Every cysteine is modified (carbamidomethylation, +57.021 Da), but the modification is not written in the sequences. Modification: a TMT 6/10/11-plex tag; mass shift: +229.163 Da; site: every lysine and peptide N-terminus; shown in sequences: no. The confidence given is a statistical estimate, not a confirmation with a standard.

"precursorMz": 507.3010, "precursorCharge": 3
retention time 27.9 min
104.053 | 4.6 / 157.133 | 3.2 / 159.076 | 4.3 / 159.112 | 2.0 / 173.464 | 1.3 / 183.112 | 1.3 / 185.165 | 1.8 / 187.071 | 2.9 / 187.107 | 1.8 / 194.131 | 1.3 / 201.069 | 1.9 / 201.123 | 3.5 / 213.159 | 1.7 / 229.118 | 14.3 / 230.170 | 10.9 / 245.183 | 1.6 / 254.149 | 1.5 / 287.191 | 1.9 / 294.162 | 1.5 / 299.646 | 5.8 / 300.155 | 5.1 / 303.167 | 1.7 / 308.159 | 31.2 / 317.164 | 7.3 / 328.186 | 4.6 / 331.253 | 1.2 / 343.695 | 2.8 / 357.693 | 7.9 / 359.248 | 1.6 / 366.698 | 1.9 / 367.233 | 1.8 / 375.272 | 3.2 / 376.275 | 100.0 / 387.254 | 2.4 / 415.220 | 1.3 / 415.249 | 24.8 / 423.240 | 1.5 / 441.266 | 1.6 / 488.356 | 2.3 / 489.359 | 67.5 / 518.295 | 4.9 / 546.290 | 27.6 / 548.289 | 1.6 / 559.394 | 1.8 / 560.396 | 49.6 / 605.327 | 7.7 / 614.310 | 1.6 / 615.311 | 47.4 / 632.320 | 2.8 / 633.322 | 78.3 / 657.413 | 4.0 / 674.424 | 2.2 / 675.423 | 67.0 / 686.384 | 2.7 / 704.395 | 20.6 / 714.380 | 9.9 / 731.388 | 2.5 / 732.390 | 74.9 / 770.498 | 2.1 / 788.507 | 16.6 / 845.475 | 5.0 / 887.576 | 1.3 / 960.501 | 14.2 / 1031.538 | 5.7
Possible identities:
- GQMSVLDALK, confident, 99%
Modified residues: only the fixed ones; Theoretical neutral mass: 1518.8845 Da; Mass error: -2.2 ppm; Matched intensity: 88%; From protein: 40S ribosomal protein S12 (CTHT_0070080, G0SHH9); Location: 22-31; Species: Chaetomium thermophilum; Neutral mass: 1518.881 Da
What each peak is: y1 +K (376.275) | y2 +L (489.359) | y2²⁺ (245.183) | y3 +A (560.396) | y4 +D (675.423) | y5 +L (788.507) | y6 +V (887.576) | b1 +G (287.191) | b2 +Q (415.249) | b3 +M (546.290) | b4 +S (633.322) | b5 +V (732.390) | b6 +L (845.475) | b7 +D (960.501) | b8 +A (1031.538) | y1-NH3 (359.248) | y4-H2O (657.413) | y5-H2O (770.498) | b4-H2O (615.311) | b5-H2O (714.380) | a2 (387.254) | a3 (518.295) | a4 (605.327) | a5 (704.395) | internal-DA-CO (159.076) | internal-SV-CO (159.112) | internal-VL-CO (185.165) | internal-DA (187.071) | internal-SV (187.107) | internal-LD-CO (201.123) | internal-VL (213.159) | internal-LD (229.118) | internal-LDA (300.155) | internal-VLD (328.186) | internal-SVLD (415.220) | immonium M (104.053) | intact tag (230.170)

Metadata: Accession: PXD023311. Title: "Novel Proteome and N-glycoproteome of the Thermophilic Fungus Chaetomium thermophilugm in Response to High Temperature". Sample source (organism): Thermochaetoides thermophila. Conditions of this sample: strain: CGMCC 3.17990; material: mycelium; medium: CCM medium; time: 3 days growth; temperature: 30, 50 and 55 °C mixed in one TMT set; fraction: 14. Protease: trypsin. Instrument: Q Exactive Plus; fragmentation: HCD.